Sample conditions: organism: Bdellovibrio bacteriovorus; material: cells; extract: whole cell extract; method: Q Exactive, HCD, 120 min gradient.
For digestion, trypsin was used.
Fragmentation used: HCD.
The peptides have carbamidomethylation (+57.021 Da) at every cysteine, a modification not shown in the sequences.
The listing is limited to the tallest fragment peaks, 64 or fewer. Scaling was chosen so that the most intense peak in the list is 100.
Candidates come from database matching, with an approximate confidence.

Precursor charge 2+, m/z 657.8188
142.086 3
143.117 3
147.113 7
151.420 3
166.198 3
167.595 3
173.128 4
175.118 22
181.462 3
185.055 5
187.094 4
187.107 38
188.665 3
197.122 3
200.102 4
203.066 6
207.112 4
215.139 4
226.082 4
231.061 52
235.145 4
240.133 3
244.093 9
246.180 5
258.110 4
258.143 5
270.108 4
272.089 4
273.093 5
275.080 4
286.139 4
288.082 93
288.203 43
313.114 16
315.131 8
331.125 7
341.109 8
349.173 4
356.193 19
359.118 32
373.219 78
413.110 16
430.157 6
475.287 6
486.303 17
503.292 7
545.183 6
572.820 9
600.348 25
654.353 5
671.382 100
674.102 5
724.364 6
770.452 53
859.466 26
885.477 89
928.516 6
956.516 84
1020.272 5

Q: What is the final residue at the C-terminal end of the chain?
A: Residue: arginine (R).

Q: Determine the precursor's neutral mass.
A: 1313.623 Da, the result of (m/z minus 1.00728) times 2.

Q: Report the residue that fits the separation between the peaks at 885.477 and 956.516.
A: Peak-to-peak difference 71.039; matches alanine (A), residue mass 71.037.

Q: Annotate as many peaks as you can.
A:
175.118,y1
200.102,int GAA
203.066,a2
231.061,b2
244.093,int DGA
258.110,int AAD
286.139,int ADV
288.082,b3
315.131,int DGAA
331.125,a4
341.109,b4-18
356.193,y3-17
359.118,b4
373.219,y3
430.157,b5
486.303,y4
545.183,b6
600.348,y5
654.353,y6-17
671.382,y6
770.452,y7
885.477,y8
956.516,y9

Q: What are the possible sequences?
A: DDGAADVANIPTR
ID confidence: very high, 99%

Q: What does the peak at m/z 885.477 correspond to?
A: The peak at m/z 885.477 is assigned to y8, which represents the last 8 residues (DVANIPTR), charge 1+.